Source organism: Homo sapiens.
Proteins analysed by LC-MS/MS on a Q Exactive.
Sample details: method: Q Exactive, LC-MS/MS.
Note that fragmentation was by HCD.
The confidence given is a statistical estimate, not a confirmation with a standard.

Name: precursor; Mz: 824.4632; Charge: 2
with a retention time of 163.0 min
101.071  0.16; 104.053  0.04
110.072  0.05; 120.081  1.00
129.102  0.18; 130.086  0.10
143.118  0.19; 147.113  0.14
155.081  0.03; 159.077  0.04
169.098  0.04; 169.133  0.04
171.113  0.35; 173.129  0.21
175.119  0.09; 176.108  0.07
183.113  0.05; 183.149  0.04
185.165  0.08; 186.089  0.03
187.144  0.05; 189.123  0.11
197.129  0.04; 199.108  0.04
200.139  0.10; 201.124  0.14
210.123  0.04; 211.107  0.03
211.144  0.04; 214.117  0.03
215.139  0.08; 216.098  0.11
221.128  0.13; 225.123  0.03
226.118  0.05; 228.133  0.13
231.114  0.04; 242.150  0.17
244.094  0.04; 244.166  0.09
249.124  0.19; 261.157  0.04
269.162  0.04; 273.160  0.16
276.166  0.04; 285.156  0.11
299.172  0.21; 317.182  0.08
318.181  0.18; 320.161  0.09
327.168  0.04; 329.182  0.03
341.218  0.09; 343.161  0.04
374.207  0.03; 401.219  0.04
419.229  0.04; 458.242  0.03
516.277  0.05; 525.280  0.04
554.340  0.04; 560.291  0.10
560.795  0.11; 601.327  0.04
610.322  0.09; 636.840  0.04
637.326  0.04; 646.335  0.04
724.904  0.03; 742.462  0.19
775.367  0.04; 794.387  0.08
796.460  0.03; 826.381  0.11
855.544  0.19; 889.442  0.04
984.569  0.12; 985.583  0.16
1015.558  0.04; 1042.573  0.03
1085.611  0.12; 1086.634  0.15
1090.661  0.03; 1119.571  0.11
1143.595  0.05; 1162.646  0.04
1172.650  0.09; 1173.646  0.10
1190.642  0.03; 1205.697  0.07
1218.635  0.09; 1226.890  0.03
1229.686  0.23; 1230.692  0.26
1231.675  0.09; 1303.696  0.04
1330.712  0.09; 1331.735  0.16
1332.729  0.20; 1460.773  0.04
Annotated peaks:
120.08,imm(F)
171.11,b2
1230.69,y12 isotope
1229.69,y12
299.17,y3-H2O
1332.73,b13 isotope
742.46,y7
143.12,a2
855.54,y8
318.18,b3
1331.74,b13
101.07,imm(Q)
984.57,y9
1085.61,y10
189.12,y2
1119.57,b11
560.80,b11^2 isotope
560.29,b11^2
1173.65,y11 isotope
1330.71,y13
1218.64,b12
320.16,int AFT
1172.65,y11
341.22,int VIQ
317.18,y3
775.37,b8-H2O
419.23,b4
1460.77,y14-NH3
401.22,b4-H2O
458.24,b5-H2O
First choice: VAFTGSTEIGRVIQVA - 90%
Mods: none
Theoretical neutral mass: 1646.8992 Da
Mass error: +7.7 ppm
Share of listed intensity explained: 50%
Cleavages seen: 12 of 15
Taxon: Homo sapiens
Measured neutral mass: 1646.912 Da
Residues whose order the peaks leave open: V1-A2, G10-R11, V15-A16